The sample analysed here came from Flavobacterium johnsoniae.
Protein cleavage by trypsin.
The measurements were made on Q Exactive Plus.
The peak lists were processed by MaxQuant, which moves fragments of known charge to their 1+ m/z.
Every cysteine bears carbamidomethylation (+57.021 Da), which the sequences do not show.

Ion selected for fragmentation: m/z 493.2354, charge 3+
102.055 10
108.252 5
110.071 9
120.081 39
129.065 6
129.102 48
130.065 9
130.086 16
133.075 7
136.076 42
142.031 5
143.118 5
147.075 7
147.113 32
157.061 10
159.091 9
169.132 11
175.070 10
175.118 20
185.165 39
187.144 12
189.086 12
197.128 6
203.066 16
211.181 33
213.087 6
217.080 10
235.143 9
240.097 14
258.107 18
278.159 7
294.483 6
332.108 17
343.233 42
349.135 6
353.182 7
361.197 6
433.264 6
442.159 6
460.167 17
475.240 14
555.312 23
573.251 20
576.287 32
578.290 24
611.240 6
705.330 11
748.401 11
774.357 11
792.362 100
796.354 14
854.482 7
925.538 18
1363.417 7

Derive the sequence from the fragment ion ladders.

A neutral mass of 1476.684 Da follows from the precursor at m/z 493.2354 with charge 3+.

The y-ion series, read from the C-terminus, with a start of 19.018 (water plus a proton):
y1 175.118: +156.100 = R
y2 361.197: +186.079 = W
y3 475.240: +114.043 = N
y4 576.287: +101.047 = T
y5 705.330: +129.043 = E
y6 792.362: +87.032 = S
Gap between the last y ion and the whole peptide (MH+): 685.33 = an unassigned stretch

b series, read from the N-terminus, starting from a proton (1.007):
b2 203.066: +202.059 = possibly A + M, or D + S
b3 332.108: +129.042 = E
b4 460.167: +128.059 = Q
b5 573.251: +113.084 = L/I

Given the precursor mass, the b ion at 573.251 and the y ion at 792.362 break bonds that are 113.09 apart: L/I

These steps get as far as [gap 202.059]EQLLSETNWR, leaving the gaps open. I and L are not distinguished.

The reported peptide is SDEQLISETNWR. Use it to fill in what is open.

The gap of 202.059 is SD, calculated 202.059.
Calculated mass 1476.684 Da; observed 1476.684 Da.

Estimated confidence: 0.99
Interpreted peaks:
175.12 y1
361.20 y2
475.24 y3
576.29 y4
705.33 y5
792.36 y6
203.07 b2
332.11 b3
460.17 b4
573.25 b5
774.36 y6-H2O
442.16 b4-H2O
175.07 a2
102.06 imm. E
159.09 imm. W